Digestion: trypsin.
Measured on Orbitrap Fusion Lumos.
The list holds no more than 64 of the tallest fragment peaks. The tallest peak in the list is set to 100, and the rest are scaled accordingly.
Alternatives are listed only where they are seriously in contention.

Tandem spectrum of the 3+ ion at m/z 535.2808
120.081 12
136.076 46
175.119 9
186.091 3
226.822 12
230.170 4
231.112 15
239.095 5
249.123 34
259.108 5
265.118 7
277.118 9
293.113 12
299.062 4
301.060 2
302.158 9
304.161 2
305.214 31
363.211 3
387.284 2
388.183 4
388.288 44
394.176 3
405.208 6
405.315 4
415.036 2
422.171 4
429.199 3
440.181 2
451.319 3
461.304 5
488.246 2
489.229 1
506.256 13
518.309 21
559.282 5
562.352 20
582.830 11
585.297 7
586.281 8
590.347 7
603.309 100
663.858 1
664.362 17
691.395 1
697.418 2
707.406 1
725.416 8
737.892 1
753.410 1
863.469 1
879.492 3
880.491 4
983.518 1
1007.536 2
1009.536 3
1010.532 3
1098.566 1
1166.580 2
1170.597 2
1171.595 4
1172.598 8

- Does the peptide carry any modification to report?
  Modified: yes (a TMTpro tag on K5).

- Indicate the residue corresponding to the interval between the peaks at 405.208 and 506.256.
  Gap 101.048: threonine (T), residue mass 101.048.

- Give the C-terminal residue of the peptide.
  Arginine (R)

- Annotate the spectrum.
  - y1 +R, 175.119
- y2 +E, 304.161
- y3 +T, 405.208
- y4 +T, 506.256
- y5 +P, 603.309
- y5²⁺, 302.158
- y6²⁺ +K(tmtpro), 518.309
- y7²⁺ +E, 582.830
- y8²⁺ +Y, 664.362
- y9²⁺ +F, 737.892
- b2 +EF, 277.118
- b3 +Y, 440.181
- y3-NH3, 388.183
- y4-H2O, 488.246
- y4-NH3, 489.229
- y5-H2O, 585.297
- y5-NH3, 586.281
- b2-H2O, 259.108
- b3-H2O, 422.171
- b5-H2O, 983.518
- a2, 249.123
- int YE-CO, 265.118
- int YE, 293.113
- int PTTE, 429.199
- int EK(tmtpro), 562.352
- int YEK(tmtpro)-H2O, 707.406
- int YEK(tmtpro), 725.416
- F immonium, 120.081
- Y immonium, 136.076
- whole tag, 305.214

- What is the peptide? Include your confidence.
  #1 EFYEK(tmtpro)PTTER - high, 99%